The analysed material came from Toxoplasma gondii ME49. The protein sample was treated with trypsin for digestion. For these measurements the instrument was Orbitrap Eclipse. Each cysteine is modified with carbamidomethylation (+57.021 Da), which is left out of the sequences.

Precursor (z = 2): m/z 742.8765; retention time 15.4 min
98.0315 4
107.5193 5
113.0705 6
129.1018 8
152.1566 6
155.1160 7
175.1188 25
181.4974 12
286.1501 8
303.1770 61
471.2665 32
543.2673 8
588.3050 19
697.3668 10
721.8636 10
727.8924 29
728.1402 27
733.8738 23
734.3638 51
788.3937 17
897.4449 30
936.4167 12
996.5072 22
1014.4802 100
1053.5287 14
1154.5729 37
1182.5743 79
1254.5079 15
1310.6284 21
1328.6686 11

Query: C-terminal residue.
R = arginine.

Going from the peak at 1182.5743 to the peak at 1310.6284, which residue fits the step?
The separation is 128.0541, consistent with glutamine (Q) at residue mass 128.0586.

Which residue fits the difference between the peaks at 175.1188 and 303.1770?
The two peaks differ by 128.0582; this matches glutamine (Q), residue mass 128.0586.

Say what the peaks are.
ion	m/z
a2	129.1018
y1	175.1188
y2-NH3	286.1501
y2	303.1770
b5	471.2665
y5	588.3050
b7	697.3668
precursor-H2O++	733.8738
precursor-NH3++	734.3638
y7	788.3937
b9	897.4449
b10	996.5072
y9	1014.4802
b11	1053.5287
a12	1154.5729
b12	1182.5743
b13	1310.6284
y12	1328.6686

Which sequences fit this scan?
#1 VGSARPEAEVGEQR - 99%

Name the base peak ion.
m/z 1014.4802 is identified as y9, representing the last 9 residues (PEAEVGEQR), charge 1+.

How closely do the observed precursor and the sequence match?
Referenced to the computed m/z of 742.8762, the error is +0.4 ppm.